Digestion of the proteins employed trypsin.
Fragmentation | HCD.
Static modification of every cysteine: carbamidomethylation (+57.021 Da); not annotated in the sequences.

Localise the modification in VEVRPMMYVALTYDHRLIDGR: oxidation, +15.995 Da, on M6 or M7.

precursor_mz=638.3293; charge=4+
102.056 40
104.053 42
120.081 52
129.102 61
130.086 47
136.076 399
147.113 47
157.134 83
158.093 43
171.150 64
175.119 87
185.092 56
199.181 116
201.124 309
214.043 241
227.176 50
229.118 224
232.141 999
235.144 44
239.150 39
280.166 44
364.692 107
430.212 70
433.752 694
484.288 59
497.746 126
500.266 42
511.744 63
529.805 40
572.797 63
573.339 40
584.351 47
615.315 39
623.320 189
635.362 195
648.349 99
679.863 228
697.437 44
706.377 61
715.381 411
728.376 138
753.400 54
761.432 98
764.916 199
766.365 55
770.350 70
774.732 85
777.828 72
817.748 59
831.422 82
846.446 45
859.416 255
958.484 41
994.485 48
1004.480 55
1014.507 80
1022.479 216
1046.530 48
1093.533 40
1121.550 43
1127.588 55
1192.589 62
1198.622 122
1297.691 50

Ion(s) b6^2 at 364.692 and b6 at 728.376: match for M6, no match for M7. With the modification at M6, the peptide reads VEVRPM[Oxidation]MYVALTYDHRLIDGR.

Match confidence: 0.98
Explained peaks: y1 (175.119), y2 (232.141), y5 (573.339), y7^2 (433.752), y9^2 (572.797), y10^2 (623.320), y11^2 (679.863), y12^2 (715.381), y13^2 (764.916), y14^2 (846.446), y19^3 (774.732), y20^3 (817.748), b2 (229.118), b4 (484.288), b6 (728.376), b6^2 (364.692), b7 (859.416), b7^2 (430.212), b8 (1022.479), b8^2 (511.744), b9 (1121.550), b10 (1192.589), y1-NH3 (158.093), y12-H2O^2 (706.377), b8-CH4SO (958.484), a2 (201.124), a7 (831.422), a8 (994.485), internal-LI-CO (199.181), internal-LI (227.176), internal-VRPM[Oxidation] (500.266), immonium E (102.056), immonium M (104.053), immonium Y (136.076)